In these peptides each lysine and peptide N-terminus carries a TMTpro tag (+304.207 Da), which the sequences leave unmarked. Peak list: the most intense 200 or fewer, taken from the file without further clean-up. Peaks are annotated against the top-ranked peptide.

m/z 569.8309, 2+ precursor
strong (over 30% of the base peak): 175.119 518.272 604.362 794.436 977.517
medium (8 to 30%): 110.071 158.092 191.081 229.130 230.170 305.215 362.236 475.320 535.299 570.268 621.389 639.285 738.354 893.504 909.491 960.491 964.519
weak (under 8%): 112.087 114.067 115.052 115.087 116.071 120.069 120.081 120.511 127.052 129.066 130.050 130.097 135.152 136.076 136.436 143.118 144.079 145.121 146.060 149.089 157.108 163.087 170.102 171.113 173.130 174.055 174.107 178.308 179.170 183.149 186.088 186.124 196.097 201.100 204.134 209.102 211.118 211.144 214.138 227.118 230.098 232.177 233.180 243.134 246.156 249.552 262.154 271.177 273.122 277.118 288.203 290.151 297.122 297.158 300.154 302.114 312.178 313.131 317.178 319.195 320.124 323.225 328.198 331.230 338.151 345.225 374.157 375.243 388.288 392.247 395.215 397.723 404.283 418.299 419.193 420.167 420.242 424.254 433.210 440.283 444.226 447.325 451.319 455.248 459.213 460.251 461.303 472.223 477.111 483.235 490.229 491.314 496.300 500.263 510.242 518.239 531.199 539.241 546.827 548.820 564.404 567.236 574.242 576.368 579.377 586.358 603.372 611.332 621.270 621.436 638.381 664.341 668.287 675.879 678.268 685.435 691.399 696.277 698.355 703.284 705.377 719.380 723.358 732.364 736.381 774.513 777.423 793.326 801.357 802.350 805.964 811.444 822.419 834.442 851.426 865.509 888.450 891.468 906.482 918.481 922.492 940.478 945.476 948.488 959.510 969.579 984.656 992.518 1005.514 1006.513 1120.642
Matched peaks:
y1 +R	175.119
y2 +A	246.156
y3 +V	345.225
y4 +W(kyn)	535.299
y5 +E	664.341
y6 +L	777.423
b1 +G	362.236
b2 +L	475.320
b3 +E	604.362
b4 +W(kyn)	794.436
b5 +V	893.504
y1-H2O	157.108
y1-NH3	158.092
y2-NH3	229.130
y3-NH3	328.198
y4-NH3	518.272
b3-H2O	586.358
a2	447.325
a3	576.368
a5	865.509
EW(kyn)V internal	419.193
LEW(kyn) internal	433.210
EW(kyn)VA internal	490.229
imm. R-NH3	112.087
tag ion	305.215
reporter ion	135.152
Match: GLEW(kyn)VAR
Estimated confidence: 0.90
Elemental formula: C45[13C]7H84N12[15N]2O14 | Theoretical neutral mass: 1137.6467 Da | Mass error: +0.5 ppm | Share of listed intensity explained: 38% | Precursor neutral mass: 1137.647 Da | Order taken from the database: none

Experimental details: The sample under study is from Mus musculus. Proteomic atlas of aging across eight mouse tissues (aorta, brain, heart, kidney, liver, lung, gastrocnemius muscle, abdominal skin) from male mice aged 6, 15, 24 and 30 months, with 4 biological replicates per age. Whole-tissue lysates and, for five tissues, a low-soluble protein-enriched fraction were analysed with TMT16plex labelling, so each multiplexed run combines all ages. Protease for the digest: trypsin. These spectra were measured on Orbitrap Fusion Lumos.